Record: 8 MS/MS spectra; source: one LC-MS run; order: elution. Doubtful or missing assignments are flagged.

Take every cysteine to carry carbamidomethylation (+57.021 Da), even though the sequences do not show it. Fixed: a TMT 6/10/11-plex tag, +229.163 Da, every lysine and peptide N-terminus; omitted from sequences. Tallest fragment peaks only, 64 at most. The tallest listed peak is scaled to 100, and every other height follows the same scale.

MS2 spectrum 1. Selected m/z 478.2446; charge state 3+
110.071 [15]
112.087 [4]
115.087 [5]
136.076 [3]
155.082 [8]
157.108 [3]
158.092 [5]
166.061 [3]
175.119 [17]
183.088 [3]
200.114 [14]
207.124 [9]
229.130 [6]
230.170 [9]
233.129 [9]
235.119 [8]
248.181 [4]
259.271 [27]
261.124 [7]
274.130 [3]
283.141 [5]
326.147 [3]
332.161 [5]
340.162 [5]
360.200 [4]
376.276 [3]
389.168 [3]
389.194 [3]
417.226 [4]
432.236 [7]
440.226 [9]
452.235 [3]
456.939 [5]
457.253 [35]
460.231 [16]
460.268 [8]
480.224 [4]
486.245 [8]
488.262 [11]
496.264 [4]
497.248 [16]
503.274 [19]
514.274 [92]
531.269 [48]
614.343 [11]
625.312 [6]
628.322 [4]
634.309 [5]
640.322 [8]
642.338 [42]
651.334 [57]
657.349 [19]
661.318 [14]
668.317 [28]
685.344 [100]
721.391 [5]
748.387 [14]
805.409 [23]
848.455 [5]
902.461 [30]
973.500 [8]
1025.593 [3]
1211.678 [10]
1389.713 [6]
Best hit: no peptide assigned

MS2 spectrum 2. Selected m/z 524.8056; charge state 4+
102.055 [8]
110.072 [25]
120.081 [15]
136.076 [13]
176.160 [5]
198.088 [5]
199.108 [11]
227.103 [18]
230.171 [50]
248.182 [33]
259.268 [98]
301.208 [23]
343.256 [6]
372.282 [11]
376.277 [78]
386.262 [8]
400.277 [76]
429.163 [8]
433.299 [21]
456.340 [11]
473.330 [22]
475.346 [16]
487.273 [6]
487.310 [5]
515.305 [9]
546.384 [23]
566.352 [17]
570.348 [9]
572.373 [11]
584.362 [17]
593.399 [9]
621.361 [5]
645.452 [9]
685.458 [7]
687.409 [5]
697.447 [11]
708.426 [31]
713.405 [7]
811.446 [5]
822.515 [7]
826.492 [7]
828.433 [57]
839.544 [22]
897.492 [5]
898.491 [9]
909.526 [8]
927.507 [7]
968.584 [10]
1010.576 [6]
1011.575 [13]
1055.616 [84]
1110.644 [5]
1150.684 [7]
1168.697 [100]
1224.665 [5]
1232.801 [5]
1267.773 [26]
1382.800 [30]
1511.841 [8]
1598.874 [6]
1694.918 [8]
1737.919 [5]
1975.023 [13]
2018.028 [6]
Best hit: AVPSEDVLSEHLGRK picked at isotope +1 (confident, 98%)
Labelled peaks: y8 (1168.697) | y7 (1055.616) | y1 (376.277) | b2 (400.277) | b6 (828.433) | tag ion (230.171) | y10 (1382.800) | y9 (1267.773) | imm. H (110.072) | b1 (301.208) | y5 (839.544) | b4-H2O (566.352) | b4 (584.362) | a2 (372.282) | y3-NH3 (572.373) | y6 (968.584) | imm. E (102.055) | internal PSED (429.163) | y11 (1511.841) | y5-NH3 (822.515) | y4-NH3 (685.458) | b5 (713.405) | y8-H2O (1150.684) | b7 (927.507) | y12 (1598.874)

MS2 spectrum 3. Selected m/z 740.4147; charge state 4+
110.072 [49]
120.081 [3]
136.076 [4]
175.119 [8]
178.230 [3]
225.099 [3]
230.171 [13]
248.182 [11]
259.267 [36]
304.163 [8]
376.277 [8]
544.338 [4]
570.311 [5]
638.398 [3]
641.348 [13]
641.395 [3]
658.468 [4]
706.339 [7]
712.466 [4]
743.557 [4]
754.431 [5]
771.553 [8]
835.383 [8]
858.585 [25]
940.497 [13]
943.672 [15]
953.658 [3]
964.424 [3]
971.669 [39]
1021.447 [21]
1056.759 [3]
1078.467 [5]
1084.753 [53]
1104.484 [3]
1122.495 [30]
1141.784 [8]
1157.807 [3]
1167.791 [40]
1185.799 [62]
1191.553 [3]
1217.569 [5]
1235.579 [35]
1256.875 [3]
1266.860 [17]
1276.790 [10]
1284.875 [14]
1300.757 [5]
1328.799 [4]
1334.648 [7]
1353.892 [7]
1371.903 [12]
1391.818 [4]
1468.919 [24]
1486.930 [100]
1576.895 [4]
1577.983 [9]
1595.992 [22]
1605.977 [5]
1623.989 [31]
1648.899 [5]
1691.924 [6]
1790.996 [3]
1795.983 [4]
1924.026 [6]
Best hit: KALSILTVSDHVLTGEETTAEER picked at isotope +1 (confident, 99%)
Labelled peaks: b10 (1486.930) | b7 (1185.799) | b6 (1084.753) | imm. H (110.072) | b7-H2O (1167.791) | b5 (971.669) | y11 (1235.579) | b11 (1623.989) | y10 (1122.495) | b4 (858.585) | b10-H2O (1468.919) | a11 (1595.992) | y9 (1021.447) | b8-H2O (1266.860) | a5 (943.672) | b8 (1284.875) | tag ion (230.171) | b9 (1371.903) | b3 (771.553) | y7 (835.383) | y2 (304.163) | y1 (175.119) | b9-H2O (1353.892) | y12 (1334.648) | y6 (706.339) | b11-H2O (1605.977) | y11-H2O (1217.569) | b2 (658.468) | a3 (743.557) | b5-H2O (953.658) | a7 (1157.807) | a6 (1056.759) | y8 (964.424) | y10-H2O (1104.484) | a8 (1256.875)

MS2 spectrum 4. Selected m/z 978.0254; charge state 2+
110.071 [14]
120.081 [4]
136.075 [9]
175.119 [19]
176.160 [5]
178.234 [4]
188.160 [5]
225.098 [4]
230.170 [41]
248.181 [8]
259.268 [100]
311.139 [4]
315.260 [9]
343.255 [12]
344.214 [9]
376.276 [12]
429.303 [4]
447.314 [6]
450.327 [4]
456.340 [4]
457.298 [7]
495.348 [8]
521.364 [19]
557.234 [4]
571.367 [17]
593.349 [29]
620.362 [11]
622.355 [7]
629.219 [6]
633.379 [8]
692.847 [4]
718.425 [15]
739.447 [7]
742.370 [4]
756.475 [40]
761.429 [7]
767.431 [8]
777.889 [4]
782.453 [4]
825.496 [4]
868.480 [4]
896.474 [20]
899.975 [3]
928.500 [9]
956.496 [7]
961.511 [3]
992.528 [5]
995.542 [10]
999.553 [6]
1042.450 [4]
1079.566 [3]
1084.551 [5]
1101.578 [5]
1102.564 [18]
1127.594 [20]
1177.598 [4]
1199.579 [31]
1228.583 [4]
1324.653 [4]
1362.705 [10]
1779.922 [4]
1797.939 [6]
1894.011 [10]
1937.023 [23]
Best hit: LLDYAEAGDNIGALLR and a sodium ion in place of a proton (+21.982 Da), position not fixed by the fragments (possible, 40%)
Labelled peaks: tag ion (230.170) | y7 (756.475) | b9 (1199.579) | y1 (175.119) | b3 (571.367) | b1 (343.255) | a6 (928.500) | a1 (315.260) | imm. Y (136.075) | y7-NH3 (739.447) | b6 (956.496) | y10 (999.553) | b8 (1084.551) | y13++ (692.847) | b2 (456.340)

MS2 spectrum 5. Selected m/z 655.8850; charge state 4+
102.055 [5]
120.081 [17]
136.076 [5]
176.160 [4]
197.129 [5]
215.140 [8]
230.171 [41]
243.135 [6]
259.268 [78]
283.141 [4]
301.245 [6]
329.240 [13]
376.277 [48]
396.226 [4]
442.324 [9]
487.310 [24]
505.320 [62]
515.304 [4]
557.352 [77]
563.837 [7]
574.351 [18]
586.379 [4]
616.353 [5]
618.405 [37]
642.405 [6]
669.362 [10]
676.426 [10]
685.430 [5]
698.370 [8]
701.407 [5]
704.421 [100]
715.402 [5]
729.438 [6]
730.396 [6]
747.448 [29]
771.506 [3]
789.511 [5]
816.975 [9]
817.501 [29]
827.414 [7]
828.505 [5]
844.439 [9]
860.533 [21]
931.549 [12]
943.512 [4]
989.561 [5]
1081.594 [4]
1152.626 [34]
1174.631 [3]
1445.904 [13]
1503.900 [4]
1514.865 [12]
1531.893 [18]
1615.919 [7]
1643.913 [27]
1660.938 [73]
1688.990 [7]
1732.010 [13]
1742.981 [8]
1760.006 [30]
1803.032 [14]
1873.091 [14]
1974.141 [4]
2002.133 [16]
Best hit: VIDFINNEKEVLEIEK picked at isotope +1 (confident, 99%)
Labelled peaks: b4 (704.421) | b3 (557.352) | b10 (1660.938) | y2 (505.320) | y1 (376.277) | tag ion (230.171) | y3 (618.405) | b11 (1760.006) | b5 (817.501) | y4 (747.448) | b10-NH3 (1643.913) | y2-H2O (487.310) | y5 (860.533) | b9 (1531.893) | imm. F (120.081) | b13 (2002.133) | b12 (1873.091) | y11 (1803.032) | a11 (1732.010) | y8 (1445.904) | b1 (329.240) | b9-NH3 (1514.865) | b6 (931.549) | a4 (676.426) | b2 (442.324) | b11-NH3 (1742.981) | internal LE-CO (215.140) | y10 (1688.990) | y4-H2O (729.438) | internal LE (243.135) | a1 (301.245) | internal NEKE (730.396) | a5 (789.511) | internal EKE (616.353) | imm. E (102.055) | a13 (1974.141) | a9 (1503.900) | internal KEV (586.379) | b8 (1174.631)

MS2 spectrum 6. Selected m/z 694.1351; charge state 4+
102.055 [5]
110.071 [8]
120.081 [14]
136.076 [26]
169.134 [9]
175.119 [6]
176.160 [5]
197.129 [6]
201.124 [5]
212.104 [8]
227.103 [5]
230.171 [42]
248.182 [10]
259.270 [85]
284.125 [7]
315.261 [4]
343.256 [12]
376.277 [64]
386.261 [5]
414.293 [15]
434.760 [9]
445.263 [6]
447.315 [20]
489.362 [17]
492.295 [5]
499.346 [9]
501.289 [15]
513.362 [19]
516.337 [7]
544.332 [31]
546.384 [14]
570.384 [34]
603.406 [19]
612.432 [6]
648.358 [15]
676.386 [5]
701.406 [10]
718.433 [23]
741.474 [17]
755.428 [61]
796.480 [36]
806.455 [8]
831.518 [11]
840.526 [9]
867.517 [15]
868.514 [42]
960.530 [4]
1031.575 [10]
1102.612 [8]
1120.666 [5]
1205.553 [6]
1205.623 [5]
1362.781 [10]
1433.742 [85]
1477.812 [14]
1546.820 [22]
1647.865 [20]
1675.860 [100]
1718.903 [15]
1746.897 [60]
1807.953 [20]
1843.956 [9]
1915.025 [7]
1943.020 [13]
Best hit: IAVGPEAVGCIDIEAPVIDNLK, carrying a sodium ion in place of a proton (+21.982 Da) at an undetermined site (probable, 90%)
Labelled peaks: b14 (1675.860) | b12 (1433.742) | y1 (376.277) | b15 (1746.897) | tag ion (230.171) | b6 (796.480) | b4 (570.384) | y4 (718.433) | b13 (1546.820) | y14 (1807.953) | a14 (1647.865) | b3 (513.362) | y3 (603.406) | y2 (489.362) | a15 (1718.903) | b2 (414.293) | b7 (867.517) | y11 (1477.812) | b17 (1943.020) | b1 (343.256) | y5 (831.518) | y4-NH3 (701.406) | internal PV-CO (169.134) | b16 (1843.956) | internal GPE (284.125) | a17 (1915.025) | internal PV (197.129) | internal PE (227.103) | imm. E (102.055) | a1 (315.261)

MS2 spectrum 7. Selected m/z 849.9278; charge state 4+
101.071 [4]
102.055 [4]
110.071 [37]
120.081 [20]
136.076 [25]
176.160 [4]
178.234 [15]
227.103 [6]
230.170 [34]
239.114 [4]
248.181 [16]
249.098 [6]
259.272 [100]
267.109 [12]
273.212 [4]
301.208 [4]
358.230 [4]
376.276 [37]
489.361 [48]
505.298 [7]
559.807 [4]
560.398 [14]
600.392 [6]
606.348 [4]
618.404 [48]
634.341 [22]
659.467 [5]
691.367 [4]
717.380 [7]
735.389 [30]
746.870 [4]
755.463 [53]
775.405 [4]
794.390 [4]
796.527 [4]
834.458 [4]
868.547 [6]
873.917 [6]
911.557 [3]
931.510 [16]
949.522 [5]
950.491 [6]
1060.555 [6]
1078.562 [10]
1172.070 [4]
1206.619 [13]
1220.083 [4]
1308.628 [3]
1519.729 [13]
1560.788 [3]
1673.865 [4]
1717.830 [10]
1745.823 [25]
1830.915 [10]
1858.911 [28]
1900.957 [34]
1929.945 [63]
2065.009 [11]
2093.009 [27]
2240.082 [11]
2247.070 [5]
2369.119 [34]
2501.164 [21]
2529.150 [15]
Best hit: AGFETLTEAGYQPELAYFECLHELK plus a sodium ion in place of a proton (+21.982 Da), site not determined (probable, 90%)
Labelled peaks: b16 (1929.945) | y4 (755.463) | y2 (489.361) | y3 (618.404) | imm. H (110.071) | y1 (376.276) | tag ion (230.170) | b19 (2369.119) | b5 (735.389) | b15 (1858.911) | b17 (2093.009) | imm. Y (136.076) | b14 (1745.823) | b4 (634.341) | a20 (2501.164) | imm. F (120.081) | b7-H2O (931.510) | b20 (2529.150) | b10 (1206.619) | internal HE (267.109) | b18 (2240.082) | a17 (2065.009) | a14 (1717.830) | b8 (1078.562) | a15 (1830.915) | b5-H2O (717.380) | b3 (505.298) | b8-H2O (1060.555) | y3-H2O (600.392) | y5 (868.547) | internal HE-H2O (249.098) | b7 (949.522) | internal HE-CO (239.114) | b1 (301.208) | imm. E (102.055) | b2 (358.230) | imm. Q (101.071) | a1 (273.212) | a4 (606.348)

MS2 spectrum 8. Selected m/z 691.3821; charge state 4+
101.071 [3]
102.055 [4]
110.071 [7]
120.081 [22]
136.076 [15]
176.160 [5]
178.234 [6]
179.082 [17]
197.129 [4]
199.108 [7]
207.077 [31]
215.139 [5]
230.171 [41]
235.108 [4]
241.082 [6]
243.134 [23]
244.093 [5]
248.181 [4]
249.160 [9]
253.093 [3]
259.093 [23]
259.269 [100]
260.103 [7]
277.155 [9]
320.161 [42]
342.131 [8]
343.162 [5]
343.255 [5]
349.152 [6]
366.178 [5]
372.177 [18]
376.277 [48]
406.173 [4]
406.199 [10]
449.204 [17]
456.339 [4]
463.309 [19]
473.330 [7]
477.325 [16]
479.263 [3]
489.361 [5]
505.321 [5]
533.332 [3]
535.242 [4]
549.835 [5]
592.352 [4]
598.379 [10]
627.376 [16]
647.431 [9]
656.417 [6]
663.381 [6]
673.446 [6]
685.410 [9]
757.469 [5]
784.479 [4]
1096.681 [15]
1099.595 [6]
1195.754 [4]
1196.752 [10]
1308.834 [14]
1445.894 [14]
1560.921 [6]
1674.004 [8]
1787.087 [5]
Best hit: DVLQVVIGDGEEIGNVFTSSPK picked at isotope +1 (unlikely, 35%) or IEYLRSSGSTIEYIRSDVSK picked at isotope +1 (unlikely, 10%)
Labelled peaks, assuming the first: y1 (376.277) | tag ion (230.171) | imm. F (120.081) | b4 (685.410) | y2 (473.330) | b5 (784.479) | imm. E (102.055) | imm. Q (101.071)

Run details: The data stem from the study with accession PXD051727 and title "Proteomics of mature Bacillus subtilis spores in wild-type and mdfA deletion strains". This one is from Bacillus subtilis PY79. Experimental condition: strain: PY79; material: mature spores; extract: high pH reversed-phase peptide fraction; fraction: 4. Protein digestion was performed with trypsin. Mass spectrometer used: Orbitrap Fusion.